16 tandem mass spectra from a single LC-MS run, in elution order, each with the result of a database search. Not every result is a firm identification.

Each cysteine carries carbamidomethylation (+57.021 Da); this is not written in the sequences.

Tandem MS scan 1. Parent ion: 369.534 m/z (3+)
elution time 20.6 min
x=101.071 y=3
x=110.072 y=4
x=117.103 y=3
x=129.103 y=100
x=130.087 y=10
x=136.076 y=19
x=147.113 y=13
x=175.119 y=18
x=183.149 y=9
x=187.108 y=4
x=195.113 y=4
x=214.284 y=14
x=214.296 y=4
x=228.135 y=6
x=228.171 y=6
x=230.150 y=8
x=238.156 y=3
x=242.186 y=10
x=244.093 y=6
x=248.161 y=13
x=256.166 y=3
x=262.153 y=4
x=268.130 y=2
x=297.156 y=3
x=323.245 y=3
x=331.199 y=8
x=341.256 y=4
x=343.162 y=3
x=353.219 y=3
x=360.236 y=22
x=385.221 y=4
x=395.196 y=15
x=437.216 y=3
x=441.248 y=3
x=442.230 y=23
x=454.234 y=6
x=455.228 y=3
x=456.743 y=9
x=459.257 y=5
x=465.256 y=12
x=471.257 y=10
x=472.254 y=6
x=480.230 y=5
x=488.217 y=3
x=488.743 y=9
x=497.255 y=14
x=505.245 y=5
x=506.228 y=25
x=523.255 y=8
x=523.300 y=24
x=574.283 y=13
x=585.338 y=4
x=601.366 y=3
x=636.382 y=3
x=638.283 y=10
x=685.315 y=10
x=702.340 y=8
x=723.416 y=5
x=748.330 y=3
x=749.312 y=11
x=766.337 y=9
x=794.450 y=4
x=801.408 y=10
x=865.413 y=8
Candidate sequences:
1) LKVQDQM[+15.9949]TK	99%
Molecular formula: C46H83N13O16S
Calculated mass: 1105.5801 Da
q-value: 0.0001
Protein match: Nucleoporin p54 (NUP54, Q7Z3B4)
Order not shown by the fragments: none
Fragment ions:
129.103 → y(1)-H2O
506.228 → y(4)-NH3
395.196 → y(3)
497.255 → y(8)(2+)
574.283 → y(5)-CH4SO
147.113 → y(1)
248.161 → y(2)
465.256 → y(8)-CH4SO(2+)
749.312 → y(6)-NH3
801.408 → y(7)-CH4SO
638.283 → y(5)
242.186 → b(2)
471.257 → int. KVQD
130.087 → y(1)-NH3
766.337 → y(6)
488.743 → y(8)-NH3(2+)
331.199 → y(3)-CH4SO
230.150 → y(2)-H2O
523.255 → y(4)
865.413 → y(7)
702.340 → y(6)-CH4SO
459.257 → y(4)-CH4SO
505.245 → y(4)-H2O
341.256 → b(3)
343.162 → int. VQD
101.071 → imm(Q)
748.330 → y(6)-H2O
323.245 → b(3)-H2O
Probably mixed in: KGQASLYGKR/3 at m/z 369.88, with y(1) 175.119, y(3) 360.236, b(4) 385.221, b(5) 472.254, y(4) 523.300, b(6) 585.338, y(5) 636.382, y(6) 723.416, y(7) 794.450

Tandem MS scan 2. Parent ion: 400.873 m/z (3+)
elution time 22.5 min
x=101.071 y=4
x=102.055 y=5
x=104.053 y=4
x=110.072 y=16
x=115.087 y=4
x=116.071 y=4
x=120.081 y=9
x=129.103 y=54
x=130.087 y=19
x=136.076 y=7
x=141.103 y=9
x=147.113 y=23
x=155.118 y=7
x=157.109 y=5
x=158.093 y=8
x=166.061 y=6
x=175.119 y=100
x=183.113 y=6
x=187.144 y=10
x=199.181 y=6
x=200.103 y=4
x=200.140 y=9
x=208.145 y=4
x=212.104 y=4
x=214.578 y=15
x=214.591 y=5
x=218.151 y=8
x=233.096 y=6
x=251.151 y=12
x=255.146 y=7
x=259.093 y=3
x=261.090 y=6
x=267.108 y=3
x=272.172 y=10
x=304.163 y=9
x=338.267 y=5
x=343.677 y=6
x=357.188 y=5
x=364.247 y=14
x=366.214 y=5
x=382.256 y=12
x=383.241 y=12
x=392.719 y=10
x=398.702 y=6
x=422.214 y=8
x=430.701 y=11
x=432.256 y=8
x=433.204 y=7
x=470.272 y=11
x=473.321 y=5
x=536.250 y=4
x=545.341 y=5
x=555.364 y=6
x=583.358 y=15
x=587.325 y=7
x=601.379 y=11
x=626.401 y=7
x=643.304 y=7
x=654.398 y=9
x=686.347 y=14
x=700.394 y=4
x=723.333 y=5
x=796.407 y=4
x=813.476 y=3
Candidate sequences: not identified

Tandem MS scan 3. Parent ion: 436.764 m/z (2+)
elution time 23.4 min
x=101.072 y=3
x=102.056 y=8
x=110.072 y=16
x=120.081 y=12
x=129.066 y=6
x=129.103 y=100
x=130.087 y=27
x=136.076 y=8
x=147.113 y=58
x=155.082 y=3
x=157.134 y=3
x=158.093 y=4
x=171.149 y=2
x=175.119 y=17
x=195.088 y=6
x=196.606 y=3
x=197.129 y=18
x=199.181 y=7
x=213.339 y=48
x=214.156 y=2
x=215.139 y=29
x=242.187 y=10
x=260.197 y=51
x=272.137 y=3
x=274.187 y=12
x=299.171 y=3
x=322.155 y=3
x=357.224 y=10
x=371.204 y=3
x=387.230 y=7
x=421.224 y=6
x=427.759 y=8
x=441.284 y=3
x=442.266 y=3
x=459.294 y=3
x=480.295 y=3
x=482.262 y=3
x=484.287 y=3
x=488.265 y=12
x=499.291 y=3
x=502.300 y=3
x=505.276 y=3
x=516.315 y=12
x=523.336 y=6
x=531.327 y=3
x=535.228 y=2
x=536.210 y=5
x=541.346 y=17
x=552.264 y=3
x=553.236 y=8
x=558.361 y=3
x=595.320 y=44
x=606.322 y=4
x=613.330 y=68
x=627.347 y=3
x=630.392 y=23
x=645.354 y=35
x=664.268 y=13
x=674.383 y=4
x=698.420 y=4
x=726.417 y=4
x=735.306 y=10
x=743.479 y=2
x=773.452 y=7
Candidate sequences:
1) EIVRDIK	80%
Fragment ions:
129.103 → y(1)-H2O
613.330 → b(5)
147.113 → y(1)
260.197 → y(2)
595.320 → b(5)-H2O
215.139 → a(2)
130.087 → y(1)-NH3
630.392 → y(5)
242.187 → y(2)-H2O
102.056 → a(1)
427.759 → prec-H2O(2+)
726.417 → b(6)
698.420 → a(6)
484.287 → int. IVRD
371.204 → int. VRD
531.327 → y(4)
480.295 → b(4)-H2O
272.137 → int. RD
743.479 → y(6)

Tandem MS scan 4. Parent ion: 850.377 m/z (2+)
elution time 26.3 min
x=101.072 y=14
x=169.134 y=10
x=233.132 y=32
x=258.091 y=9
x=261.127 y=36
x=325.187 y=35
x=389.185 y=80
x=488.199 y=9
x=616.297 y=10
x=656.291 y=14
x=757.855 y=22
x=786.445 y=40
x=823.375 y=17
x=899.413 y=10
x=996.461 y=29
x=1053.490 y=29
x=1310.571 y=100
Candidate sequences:
1) M[+15.9949]LQPCGPPADKPEEN as its M+1 isotope	90%
Molecular formula: C70H111N19O26S2
Calculated mass: 1697.7389 Da
Order not shown by the fragments: M1-L2, P4-C5, P8-D10, P12-N15
Fragment ions:
1310.571 → y(12)
389.185 → b(3)
261.127 → b(2)
325.187 → b(3)-CH4SO
233.132 → a(2)
1053.490 → y(10)
996.461 → y(9)
101.072 → imm(Q)
616.297 → y(5)
899.413 → y(8)
258.091 → int. PC
488.199 → y(4)

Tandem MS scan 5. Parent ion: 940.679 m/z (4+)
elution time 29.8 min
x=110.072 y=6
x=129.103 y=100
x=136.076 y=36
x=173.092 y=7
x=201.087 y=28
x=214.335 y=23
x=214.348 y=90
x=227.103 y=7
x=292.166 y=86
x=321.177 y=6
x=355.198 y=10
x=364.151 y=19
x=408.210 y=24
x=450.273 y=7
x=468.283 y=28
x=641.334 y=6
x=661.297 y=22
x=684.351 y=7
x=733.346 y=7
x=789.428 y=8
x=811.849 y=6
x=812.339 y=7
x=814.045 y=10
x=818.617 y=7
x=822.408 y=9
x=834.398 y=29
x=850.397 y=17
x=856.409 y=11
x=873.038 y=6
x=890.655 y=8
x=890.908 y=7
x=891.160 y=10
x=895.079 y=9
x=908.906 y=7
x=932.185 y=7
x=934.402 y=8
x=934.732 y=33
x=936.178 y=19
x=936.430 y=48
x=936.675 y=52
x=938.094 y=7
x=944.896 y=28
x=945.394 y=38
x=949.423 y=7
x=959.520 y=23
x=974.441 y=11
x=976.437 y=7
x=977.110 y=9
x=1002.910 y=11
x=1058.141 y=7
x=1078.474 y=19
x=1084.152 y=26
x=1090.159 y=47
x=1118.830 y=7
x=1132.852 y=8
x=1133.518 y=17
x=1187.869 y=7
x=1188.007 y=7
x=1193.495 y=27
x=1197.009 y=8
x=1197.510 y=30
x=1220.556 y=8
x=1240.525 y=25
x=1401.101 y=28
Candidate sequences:
1) AEYKPEKLPSHSFEIDHEDADKDEDTTSHSSSK	99%
Molecular formula: C159H239N43O63
Calculated mass: 3758.6820 Da
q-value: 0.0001
Protein match: Dedicator of cytokinesis protein 10 (DOCK10, Q96BY6)
Order not shown by the fragments: A1-E2, P5-L8, P9-S10, F13-E14, I15-D16, H17-E18, D19-D21, T27-H29, S31-K33
Fragment ions:
129.103 → y(1)-H2O
292.166 → int. YK
936.675 → prec-NH3(4+) M+1
936.430 → prec-NH3(4+)
1090.159 → y(29)(3+)
945.394 → y(17)(2+) M+1
136.076 → imm(Y)
834.398 → y(8)
1401.101 → y(25)(2+)
468.283 → int. PEKL
201.087 → b(2)
944.896 → y(17)(2+)
1193.495 → y(11)
1240.525 → y(22)(2+)
408.210 → y(4)
959.520 → b(8)
661.297 → y(12)(2+)
936.178 → prec-H2O(4+)
364.151 → b(3)
1078.474 → y(10)
856.409 → b(22)(3+)
355.198 → int. KPE
891.160 → y(31)(4+) M+2
822.408 → b(14)(2+)
1132.852 → y(30)(3+)
1197.009 → y(21)(2+)
890.655 → y(31)(4+)
934.402 → y(25)(3+)
733.346 → y(7)
684.351 → b(12)(2+)
173.092 → a(2)
1188.007 → y(21)-H2O(2+)
227.103 → int. PE
949.423 → y(9)
890.908 → y(31)(4+) M+1
321.177 → y(3)
873.038 → y(23)(3+)
811.849 → y(15)(2+)
110.072 → imm(H)

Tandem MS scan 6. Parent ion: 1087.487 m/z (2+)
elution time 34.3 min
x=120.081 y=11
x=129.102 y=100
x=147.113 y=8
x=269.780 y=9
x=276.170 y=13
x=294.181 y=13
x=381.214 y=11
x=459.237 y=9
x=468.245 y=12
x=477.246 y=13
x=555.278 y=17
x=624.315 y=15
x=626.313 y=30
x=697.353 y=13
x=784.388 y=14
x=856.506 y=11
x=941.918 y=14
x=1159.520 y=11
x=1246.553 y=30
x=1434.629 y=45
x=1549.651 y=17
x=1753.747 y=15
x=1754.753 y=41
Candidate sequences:
1) KYQGWDIFADYADFCFK	90%
Molecular formula: C104H136N22O28S
Calculated mass: 2172.9615 Da
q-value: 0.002
Protein match: Beta-glucosidase (ZEAMMB73_Zm00001d033651, A0A1D6L144)
Order not shown by the fragments: K1-Y2, W5-A9, D10-C15
Fragment ions:
129.102 → y(1)-H2O
1754.753 → y(14)
555.278 → b(9)(2+)
941.918 → y(15)(2+)
477.246 → b(4)
294.181 → y(2)
276.170 → y(2)-H2O
120.081 → imm(F)
459.237 → b(4)-H2O
147.113 → y(1)
Probably mixed in: SGFKGFDTSSSSSNSAASSSFK/2 at m/z 1086.99, with y(3) 381.214, y(4) 468.245, b(6) 624.315, y(6) 626.313, y(7) 697.353, y(8) 784.388, y(12) 1159.520, y(13) 1246.553, y(15) 1434.629, y(18) 1753.747

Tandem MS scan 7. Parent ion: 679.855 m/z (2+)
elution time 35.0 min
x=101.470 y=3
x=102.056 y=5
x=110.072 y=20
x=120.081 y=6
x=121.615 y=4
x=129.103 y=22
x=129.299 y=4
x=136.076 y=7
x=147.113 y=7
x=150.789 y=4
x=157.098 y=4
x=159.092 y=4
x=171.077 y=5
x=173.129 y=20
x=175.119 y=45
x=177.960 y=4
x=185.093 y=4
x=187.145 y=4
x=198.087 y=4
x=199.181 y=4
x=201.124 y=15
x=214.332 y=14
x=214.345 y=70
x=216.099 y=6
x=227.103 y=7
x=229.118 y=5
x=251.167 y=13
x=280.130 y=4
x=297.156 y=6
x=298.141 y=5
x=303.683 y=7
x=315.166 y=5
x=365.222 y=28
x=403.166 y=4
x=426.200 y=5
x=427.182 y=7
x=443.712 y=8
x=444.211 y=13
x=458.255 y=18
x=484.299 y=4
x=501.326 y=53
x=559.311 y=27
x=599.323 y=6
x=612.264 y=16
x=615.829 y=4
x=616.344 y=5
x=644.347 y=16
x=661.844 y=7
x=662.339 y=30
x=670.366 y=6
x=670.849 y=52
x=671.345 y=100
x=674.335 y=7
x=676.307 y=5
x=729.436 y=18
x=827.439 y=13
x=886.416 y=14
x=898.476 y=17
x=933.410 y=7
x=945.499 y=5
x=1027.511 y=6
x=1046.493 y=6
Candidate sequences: unidentified

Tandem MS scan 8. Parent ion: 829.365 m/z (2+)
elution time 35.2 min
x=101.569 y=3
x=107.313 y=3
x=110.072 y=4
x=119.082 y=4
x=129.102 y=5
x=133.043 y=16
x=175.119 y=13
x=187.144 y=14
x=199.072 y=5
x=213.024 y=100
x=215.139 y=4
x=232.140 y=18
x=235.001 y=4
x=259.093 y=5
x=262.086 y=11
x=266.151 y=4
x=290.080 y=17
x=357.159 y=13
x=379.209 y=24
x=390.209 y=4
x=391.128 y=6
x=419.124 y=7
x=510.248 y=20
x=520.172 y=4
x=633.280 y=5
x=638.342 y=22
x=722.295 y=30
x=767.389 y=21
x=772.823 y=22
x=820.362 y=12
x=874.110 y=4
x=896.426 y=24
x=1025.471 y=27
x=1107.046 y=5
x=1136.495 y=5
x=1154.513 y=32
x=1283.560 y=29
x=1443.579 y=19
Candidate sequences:
1) LTCEEEEEKMFGR	99%
Molecular formula: C68H108N18O26S2
Calculated mass: 1656.7124 Da
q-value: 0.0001
Order not shown by the fragments: none
Fragment ions:
1154.513 → y(9)
722.295 → y(11)(2+)
1283.560 → y(10)
1025.471 → y(8)
896.426 → y(7)
379.209 → y(3)
772.823 → y(12)(2+)
638.342 → y(5)
767.389 → y(6)
510.248 → y(4)
1443.579 → y(11)
232.140 → y(2)
290.080 → int. CE
133.043 → imm(C(cam))
187.144 → a(2)
175.119 → y(1)
357.159 → b(3)-H2O
820.362 → prec-H2O(2+)
262.086 → int. TC
419.124 → int. CEE
391.128 → int. TCE
633.280 → y(10)-H2O(2+)
1136.495 → y(9)-H2O
259.093 → int. EE
215.139 → b(2)
520.172 → int. TCEE

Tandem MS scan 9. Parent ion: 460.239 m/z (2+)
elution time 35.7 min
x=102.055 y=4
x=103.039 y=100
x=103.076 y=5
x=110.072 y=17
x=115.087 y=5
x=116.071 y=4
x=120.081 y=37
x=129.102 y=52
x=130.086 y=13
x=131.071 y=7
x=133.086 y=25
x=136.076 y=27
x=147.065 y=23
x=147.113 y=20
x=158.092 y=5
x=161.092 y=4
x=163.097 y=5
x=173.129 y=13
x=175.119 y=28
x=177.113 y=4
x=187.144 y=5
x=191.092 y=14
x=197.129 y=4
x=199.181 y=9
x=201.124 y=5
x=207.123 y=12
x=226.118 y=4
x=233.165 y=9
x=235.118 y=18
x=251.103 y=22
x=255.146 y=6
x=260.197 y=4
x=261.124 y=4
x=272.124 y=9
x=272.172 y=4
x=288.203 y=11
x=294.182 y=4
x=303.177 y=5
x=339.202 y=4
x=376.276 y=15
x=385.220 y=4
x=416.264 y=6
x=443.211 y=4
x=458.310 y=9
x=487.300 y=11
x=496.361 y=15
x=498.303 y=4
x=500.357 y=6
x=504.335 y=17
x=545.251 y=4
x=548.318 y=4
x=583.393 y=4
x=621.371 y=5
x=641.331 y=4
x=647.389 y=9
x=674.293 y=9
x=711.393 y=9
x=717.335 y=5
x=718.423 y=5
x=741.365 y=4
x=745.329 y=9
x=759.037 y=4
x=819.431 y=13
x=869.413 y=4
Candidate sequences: unassigned

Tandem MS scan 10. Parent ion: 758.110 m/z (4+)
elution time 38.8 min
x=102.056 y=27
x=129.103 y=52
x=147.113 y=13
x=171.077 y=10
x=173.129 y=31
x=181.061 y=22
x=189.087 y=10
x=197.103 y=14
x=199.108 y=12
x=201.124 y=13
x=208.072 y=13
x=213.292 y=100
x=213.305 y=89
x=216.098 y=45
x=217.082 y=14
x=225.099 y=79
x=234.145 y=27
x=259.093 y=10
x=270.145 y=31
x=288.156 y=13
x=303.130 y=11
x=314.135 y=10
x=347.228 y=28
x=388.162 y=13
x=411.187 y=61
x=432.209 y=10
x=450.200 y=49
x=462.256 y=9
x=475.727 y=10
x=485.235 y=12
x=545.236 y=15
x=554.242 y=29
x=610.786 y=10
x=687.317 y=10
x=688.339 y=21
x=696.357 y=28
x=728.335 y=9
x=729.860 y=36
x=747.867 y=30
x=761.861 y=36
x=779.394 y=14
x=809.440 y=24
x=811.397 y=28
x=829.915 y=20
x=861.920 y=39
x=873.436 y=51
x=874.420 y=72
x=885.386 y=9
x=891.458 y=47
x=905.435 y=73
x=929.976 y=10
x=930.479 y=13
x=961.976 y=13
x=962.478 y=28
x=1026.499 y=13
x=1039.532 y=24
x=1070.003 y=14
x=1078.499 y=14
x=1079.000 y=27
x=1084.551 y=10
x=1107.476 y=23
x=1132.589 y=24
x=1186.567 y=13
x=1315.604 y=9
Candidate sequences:
1) SHYKDM[+15.9949]LSELSTVM[+15.9949]NEQITGRDDLSK	99%
Molecular formula: C125H205N35O48S2
Calculated mass: 3028.4118 Da
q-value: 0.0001
Protein match: Dedicator of cytokinesis protein 10 (DOCK10, Q96BY6)
Order not shown by the fragments: S1-H2, K4-S8, N15-E16, Q17-I18, T19-D22
Fragment ions:
225.099 → b(2)
905.435 → y(16)(2+)
874.420 → y(8)-NH3
129.103 → y(1)-H2O
873.436 → y(8)-H2O
891.458 → y(8)
861.920 → y(15)(2+)
761.861 → y(13)(2+)
729.860 → y(13)-CH4SO(2+)
173.129 → int. LS-CO
270.145 → int. STV-H2O
554.242 → b(9)(2+)
962.478 → y(17)(2+) M+1
347.228 → y(3)
811.397 → y(14)(2+)
102.056 → imm(E)
234.145 → y(2)
1132.589 → y(10)
1107.476 → b(9)
688.339 → y(12)(2+)
829.915 → y(15)-CH4SO(2+)
545.236 → b(9)-H2O(2+)
217.082 → int. SE
779.394 → y(14)-CH4SO(2+)
197.103 → a(2)
147.113 → y(1)
1026.499 → y(18)(2+)
288.156 → int. STV
201.124 → int. LS
388.162 → b(3)
961.976 → y(17)(2+)
930.479 → y(17)-CH4SO(2+) M+1
485.235 → int. NEQI
171.077 → int. ST-H2O
929.976 → y(17)-CH4SO(2+)
610.786 → b(10)(2+)
189.087 → int. ST
462.256 → y(4)

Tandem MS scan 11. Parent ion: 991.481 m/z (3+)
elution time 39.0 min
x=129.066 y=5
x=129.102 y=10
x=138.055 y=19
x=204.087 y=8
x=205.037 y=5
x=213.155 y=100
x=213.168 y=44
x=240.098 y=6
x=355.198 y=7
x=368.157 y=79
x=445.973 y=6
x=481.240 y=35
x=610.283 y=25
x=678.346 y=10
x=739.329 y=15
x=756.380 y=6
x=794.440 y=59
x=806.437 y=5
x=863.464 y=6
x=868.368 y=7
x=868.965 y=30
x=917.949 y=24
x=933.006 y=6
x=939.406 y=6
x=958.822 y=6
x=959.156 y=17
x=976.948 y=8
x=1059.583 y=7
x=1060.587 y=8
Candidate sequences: unidentified

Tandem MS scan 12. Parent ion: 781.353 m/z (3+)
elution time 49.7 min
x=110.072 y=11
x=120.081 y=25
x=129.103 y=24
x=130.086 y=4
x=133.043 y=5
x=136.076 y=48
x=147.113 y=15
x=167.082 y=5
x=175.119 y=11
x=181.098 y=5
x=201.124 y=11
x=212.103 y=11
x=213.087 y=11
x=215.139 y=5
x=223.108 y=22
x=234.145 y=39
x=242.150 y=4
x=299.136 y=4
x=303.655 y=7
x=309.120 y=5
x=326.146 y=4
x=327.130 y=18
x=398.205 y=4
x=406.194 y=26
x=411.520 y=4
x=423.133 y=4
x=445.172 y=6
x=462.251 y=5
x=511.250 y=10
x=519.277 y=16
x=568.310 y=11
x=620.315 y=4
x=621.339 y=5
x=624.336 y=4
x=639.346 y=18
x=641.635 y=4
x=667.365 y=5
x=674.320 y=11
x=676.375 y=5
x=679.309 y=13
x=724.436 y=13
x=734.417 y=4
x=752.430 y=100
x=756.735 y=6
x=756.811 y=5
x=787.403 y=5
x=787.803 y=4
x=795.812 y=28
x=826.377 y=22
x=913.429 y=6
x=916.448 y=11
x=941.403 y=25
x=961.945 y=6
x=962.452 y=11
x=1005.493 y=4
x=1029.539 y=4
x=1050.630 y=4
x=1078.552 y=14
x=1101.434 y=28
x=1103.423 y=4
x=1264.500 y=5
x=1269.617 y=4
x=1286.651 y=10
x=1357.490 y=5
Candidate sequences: unidentified
Part of the spectrum fits: KGPDGLALPNNYCDFCLGDSK/3 at m/z 781.02, with y(1) 147.113, y(2) 234.145, b(4) 398.205, y(4) 406.194, y(5) 519.277, b(6) 568.310, b(7) 639.346, y(6) 679.309, b(8) 752.430, y(7) 826.377, y(8) 941.403, y(9) 1101.434, y(10) 1264.500

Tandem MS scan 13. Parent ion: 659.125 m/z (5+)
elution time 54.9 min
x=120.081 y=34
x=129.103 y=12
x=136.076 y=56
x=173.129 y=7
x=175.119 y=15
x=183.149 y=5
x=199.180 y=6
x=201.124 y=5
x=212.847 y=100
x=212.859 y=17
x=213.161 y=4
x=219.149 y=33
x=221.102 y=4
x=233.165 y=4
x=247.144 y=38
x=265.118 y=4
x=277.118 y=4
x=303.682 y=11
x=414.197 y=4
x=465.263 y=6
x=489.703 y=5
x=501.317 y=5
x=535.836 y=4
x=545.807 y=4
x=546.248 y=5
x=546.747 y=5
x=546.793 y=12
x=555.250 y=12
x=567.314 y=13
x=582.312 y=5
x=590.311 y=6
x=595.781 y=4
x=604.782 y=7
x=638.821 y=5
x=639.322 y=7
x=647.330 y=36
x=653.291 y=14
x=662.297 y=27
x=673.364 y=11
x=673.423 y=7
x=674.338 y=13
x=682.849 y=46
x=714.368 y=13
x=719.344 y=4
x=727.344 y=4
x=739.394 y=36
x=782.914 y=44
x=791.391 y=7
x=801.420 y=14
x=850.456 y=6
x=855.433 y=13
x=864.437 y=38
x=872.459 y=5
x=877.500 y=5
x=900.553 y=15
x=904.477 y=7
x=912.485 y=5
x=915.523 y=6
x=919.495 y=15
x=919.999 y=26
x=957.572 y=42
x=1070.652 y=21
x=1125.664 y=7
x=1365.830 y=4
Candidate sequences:
1) EHEKDPEMLVDLQYSLANSYASTPELRR	90%
Molecular formula: C142H223N39O49S
Calculated mass: 3290.5878 Da
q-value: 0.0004
Order not shown by the fragments: E1-L9, L12-Q13, A21-R27
Fragment ions:
136.076 → imm(Y)
682.849 → y(12)(2+)
782.914 → y(14)(2+)
864.437 → y(15)(2+)
739.394 → y(13)(2+)
647.330 → y(11)(2+)
662.297 → b(11)(2+)
175.119 → y(1)
653.291 → b(11)-H2O(2+)
855.433 → y(15)-H2O(2+)
674.338 → y(12)-NH3(2+)
555.250 → b(9)(2+)
546.793 → y(9)(2+)
604.782 → b(10)(2+)
639.322 → y(11)-NH3(2+) M+1
173.129 → int. SL-CO
465.263 → y(8)(2+)
590.311 → y(10)(2+)
489.703 → b(8)-H2O(2+)
201.124 → int. SL
546.747 → b(9)-H2O(2+) M+1
546.248 → b(9)-H2O(2+)
912.485 → y(8)-NH3
638.821 → y(11)-NH3(2+)
595.781 → b(10)-H2O(2+)
213.161 → int. LV
Probably mixed in: VFIGNLNTLVVK/2 at m/z 658.90, with b(2) 247.144, y(6) 673.423, y(8) 900.553, y(9) 957.572, y(10) 1070.652

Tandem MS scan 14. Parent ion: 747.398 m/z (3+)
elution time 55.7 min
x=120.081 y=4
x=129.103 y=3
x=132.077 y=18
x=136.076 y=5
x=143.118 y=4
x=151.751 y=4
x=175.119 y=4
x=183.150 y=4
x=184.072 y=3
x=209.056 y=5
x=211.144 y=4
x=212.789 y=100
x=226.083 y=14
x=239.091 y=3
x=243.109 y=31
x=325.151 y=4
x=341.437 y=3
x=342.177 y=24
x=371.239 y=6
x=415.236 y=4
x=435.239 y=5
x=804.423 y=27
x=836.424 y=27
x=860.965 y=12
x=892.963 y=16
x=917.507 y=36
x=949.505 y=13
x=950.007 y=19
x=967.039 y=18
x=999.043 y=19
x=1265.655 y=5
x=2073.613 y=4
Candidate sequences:
1) NQVIIPLVLSPDRDEDLM[+15.9949]R as its M+1 isotope	90%
Molecular formula: C96H163N27O32S
Calculated mass: 2238.1678 Da
Order not shown by the fragments: N1-Q2, P6-D16, L17-M18
Fragment ions:
917.507 → y(16)-CH4SO(2+)
243.109 → b(2)
836.424 → y(14)(2+)
804.423 → y(14)-CH4SO(2+)
342.177 → b(3)
950.007 → y(16)(2+) M+1
999.043 → y(17)(2+)
967.039 → y(17)-CH4SO(2+)
892.963 → y(15)(2+)
226.083 → b(2)-NH3
949.505 → y(16)(2+)
860.965 → y(15)-CH4SO(2+)
371.239 → y(3)-CH4SO
435.239 → y(3)
175.119 → y(1)
325.151 → b(3)-NH3

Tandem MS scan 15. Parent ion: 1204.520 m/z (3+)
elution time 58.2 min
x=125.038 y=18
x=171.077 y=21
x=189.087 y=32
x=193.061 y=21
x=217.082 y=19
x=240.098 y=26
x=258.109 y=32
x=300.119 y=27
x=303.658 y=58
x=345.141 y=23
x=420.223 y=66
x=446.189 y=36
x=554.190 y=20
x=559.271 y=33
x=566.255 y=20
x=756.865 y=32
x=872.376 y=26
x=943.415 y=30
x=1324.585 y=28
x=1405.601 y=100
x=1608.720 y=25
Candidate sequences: no peptide assigned

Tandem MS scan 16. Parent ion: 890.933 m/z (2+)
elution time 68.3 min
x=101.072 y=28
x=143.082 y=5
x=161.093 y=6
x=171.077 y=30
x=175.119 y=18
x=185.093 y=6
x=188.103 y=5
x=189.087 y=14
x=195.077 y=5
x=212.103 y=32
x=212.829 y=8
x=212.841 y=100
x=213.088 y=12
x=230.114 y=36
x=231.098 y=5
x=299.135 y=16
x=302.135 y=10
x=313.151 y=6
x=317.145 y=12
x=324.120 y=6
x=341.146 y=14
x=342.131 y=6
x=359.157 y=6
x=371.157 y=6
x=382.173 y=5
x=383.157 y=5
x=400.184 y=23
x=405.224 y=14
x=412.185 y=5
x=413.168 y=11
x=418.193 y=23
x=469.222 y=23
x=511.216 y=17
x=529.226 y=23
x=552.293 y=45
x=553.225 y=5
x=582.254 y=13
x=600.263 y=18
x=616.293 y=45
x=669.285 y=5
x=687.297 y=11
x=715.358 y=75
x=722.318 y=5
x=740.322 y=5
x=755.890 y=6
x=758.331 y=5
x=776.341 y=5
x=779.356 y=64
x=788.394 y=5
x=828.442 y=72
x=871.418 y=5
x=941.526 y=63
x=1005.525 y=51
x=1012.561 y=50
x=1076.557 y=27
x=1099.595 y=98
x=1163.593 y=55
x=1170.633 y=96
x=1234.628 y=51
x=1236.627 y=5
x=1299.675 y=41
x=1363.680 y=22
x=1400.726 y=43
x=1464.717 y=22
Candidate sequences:
1) STQTEASALLYFFM[+15.9949]R	99%
Molecular formula: C80H121N19O25S
Calculated mass: 1779.8502 Da
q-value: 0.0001
Protein match: Dedicator of cytokinesis protein 10 (DOCK10, Q96BY6)
Order not shown by the fragments: S1-T2, F13-M14
Fragment ions:
1099.595 → y(9)-CH4SO
1170.633 → y(10)-CH4SO
715.358 → y(5)-CH4SO
828.442 → y(6)-CH4SO
779.356 → y(5)
941.526 → y(7)-CH4SO
1163.593 → y(9)
1234.628 → y(10)
1005.525 → y(7)
1012.561 → y(8)-CH4SO
552.293 → y(4)-CH4SO
616.293 → y(4)
1400.726 → y(12)-CH4SO
1299.675 → y(11)-CH4SO
230.114 → int. ASA
212.103 → int. ASA-H2O
171.077 → b(2)-H2O
101.072 → imm(Q)
1076.557 → y(8)
418.193 → b(4)
529.226 → b(5)-H2O
469.222 → y(3)
400.184 → b(4)-H2O
1464.717 → y(12)
1363.680 → y(11)
175.119 → y(1)
600.263 → b(6)-H2O
299.135 → b(3)-H2O
341.146 → int. QTE-H2O
405.224 → y(3)-CH4SO
189.087 → b(2)
317.145 → b(3)
687.297 → b(7)-H2O
302.135 → int. TEA
359.157 → int. QTE
161.093 → a(2)
758.331 → b(8)-H2O
776.341 → b(8)
871.418 → b(9)-H2O

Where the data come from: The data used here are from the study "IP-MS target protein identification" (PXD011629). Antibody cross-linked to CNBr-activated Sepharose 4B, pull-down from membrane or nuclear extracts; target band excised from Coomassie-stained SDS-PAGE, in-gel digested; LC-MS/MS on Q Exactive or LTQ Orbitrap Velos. Recorded for this sample: material: SDS-PAGE gel band of immunoprecipitate; treatment: immunoprecipitation with monoclonal antibody; extract: antibody pull-down, in-gel digest. Protein digestion was performed with trypsin. How were the ions fragmented? By HCD.